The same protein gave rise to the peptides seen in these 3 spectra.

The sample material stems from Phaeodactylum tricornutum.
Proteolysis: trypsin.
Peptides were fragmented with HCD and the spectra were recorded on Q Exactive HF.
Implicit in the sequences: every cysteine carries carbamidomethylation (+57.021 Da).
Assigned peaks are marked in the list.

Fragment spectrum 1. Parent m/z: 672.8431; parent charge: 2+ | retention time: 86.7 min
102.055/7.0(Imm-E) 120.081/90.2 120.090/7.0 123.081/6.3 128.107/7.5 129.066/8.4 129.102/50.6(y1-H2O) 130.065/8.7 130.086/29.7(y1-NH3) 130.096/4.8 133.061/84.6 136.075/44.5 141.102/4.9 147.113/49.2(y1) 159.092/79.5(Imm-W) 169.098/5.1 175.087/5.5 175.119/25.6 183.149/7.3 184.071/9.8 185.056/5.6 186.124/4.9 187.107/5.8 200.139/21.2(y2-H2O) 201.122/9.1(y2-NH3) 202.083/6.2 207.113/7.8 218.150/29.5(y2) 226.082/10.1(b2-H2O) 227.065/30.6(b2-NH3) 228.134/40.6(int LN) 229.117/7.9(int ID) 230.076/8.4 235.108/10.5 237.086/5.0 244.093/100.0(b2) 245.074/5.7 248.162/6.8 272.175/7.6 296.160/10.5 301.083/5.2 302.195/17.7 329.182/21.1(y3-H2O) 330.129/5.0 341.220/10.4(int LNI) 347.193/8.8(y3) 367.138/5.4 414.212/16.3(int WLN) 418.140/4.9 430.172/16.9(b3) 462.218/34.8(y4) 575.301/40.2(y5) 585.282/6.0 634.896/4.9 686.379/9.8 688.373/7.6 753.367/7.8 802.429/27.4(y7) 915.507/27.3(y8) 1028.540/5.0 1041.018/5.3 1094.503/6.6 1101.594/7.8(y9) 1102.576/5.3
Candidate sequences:
1. DQWLNIIDEAK (0.99)

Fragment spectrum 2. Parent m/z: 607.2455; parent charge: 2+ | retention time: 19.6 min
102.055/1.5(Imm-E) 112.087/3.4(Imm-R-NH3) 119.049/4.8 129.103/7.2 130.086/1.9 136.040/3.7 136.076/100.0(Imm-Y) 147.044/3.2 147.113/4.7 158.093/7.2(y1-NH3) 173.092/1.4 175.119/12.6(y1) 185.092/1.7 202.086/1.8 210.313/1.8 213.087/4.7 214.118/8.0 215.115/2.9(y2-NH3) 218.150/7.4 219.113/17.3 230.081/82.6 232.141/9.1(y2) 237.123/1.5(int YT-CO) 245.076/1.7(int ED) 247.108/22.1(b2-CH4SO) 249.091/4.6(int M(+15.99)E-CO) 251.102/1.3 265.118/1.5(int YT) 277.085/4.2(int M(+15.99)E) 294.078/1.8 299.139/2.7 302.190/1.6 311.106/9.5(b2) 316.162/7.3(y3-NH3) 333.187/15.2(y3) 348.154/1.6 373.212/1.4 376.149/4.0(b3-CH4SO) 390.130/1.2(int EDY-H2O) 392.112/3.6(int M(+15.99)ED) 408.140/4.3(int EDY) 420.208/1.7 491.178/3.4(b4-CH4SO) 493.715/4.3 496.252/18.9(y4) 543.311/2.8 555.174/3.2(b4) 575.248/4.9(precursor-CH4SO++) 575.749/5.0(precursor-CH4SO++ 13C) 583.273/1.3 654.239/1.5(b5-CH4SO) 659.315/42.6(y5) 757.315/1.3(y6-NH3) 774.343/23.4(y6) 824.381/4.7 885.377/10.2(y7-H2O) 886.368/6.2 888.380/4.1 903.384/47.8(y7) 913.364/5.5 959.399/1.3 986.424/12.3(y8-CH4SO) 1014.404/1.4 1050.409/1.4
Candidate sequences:
1. YM(+15.99)EDYYTGR (0.99)

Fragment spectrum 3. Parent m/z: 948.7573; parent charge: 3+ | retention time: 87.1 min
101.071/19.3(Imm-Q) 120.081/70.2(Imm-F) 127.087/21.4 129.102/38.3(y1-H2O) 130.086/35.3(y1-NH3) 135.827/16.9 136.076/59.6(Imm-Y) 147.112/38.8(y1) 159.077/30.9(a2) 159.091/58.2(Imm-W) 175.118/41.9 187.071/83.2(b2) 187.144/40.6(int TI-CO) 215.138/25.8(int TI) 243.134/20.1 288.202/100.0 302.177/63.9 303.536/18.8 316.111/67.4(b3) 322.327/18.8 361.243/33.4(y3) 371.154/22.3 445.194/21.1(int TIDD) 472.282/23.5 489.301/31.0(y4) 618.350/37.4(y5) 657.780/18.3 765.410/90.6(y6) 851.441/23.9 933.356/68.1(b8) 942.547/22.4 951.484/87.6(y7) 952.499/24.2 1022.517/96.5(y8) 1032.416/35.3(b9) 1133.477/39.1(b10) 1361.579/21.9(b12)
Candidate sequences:
1. DAEYTSHEVTIDDAQM(+15.99)AWFEQTLK (0.99)

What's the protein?
Calcineurin-like phosphoesterase domain-containing protein (PTTT1_LOCUS41649, A0A8J9SC46).

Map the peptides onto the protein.
YMEDYYTGR (54-62), DQWLNIIDEAK (63-73), DAEYTSHEVTIDDAQMAWFEQTLK (179-202).

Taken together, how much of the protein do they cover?
Together they cover 44 out of 273 residues (16%).